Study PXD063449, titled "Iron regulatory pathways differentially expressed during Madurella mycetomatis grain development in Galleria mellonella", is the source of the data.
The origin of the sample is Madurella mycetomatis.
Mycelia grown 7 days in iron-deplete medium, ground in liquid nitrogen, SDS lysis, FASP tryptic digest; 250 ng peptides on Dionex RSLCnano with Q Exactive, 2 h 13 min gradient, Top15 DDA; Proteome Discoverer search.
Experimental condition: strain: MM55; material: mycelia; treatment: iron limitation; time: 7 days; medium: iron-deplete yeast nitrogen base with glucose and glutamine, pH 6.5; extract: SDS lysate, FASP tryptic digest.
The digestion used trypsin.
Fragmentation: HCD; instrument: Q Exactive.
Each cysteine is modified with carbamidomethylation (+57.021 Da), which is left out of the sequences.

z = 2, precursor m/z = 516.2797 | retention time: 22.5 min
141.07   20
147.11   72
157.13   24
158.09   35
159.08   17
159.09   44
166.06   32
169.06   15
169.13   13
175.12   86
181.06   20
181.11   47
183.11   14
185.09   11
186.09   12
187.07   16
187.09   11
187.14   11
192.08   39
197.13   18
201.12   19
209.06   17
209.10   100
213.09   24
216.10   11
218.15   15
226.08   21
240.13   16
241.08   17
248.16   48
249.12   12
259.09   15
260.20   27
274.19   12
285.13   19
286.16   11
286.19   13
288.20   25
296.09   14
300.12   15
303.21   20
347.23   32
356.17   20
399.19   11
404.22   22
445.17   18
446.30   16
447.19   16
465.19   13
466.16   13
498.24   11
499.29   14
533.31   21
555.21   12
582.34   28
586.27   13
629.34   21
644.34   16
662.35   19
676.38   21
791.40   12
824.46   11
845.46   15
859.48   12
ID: AHFTESVLK
Probability: 95%
Molecular formula: C47H74N12O14
Calculated mass: 1030.5447 Da
Mass error: +0.1 ppm
Share of listed intensity explained: 22%
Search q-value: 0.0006
Neutral mass: 1030.545 Da
Fragment assignments:
141.07   20 = ?
147.11   72 = y1+
157.13   24 = ?
158.09   35 = ?
159.08   17 = ?
159.09   44 = ?
166.06   32 = ?
169.06   15 = ?
169.13   13 = ?
175.12   86 = ?
181.06   20 = ?
181.11   47 = a2+
183.11   14 = ?
185.09   11 = ?
186.09   12 = ?
187.07   16 = ?
187.09   11 = ?
187.14   11 = ?
192.08   39 = ?
197.13   18 = ?
201.12   19 = ?
209.06   17 = ?
209.10   100 = b2+
213.09   24 = ?
216.10   11 = ?
218.15   15 = ?
226.08   21 = ?
240.13   16 = ?
241.08   17 = ?
248.16   48 = ?
249.12   12 = ?
259.09   15 = ?
260.20   27 = y2+
274.19   12 = ?
285.13   19 = ?
286.16   11 = ?
286.19   13 = ?
288.20   25 = ?
296.09   14 = ?
300.12   15 = ?
303.21   20 = ?
347.23   32 = ?
356.17   20 = b3+
399.19   11 = ?
404.22   22 = ?
445.17   18 = ?
446.30   16 = y4+
447.19   16 = ?
465.19   13 = ?
466.16   13 = ?
498.24   11 = ?
499.29   14 = ?
533.31   21 = ?
555.21   12 = ?
582.34   28 = ?
586.27   13 = b5+
629.34   21 = ?
644.34   16 = ?
662.35   19 = ?
676.38   21 = y6+
791.40   12 = ?
824.46   11 = ?
845.46   15 = ?
859.48   12 = ?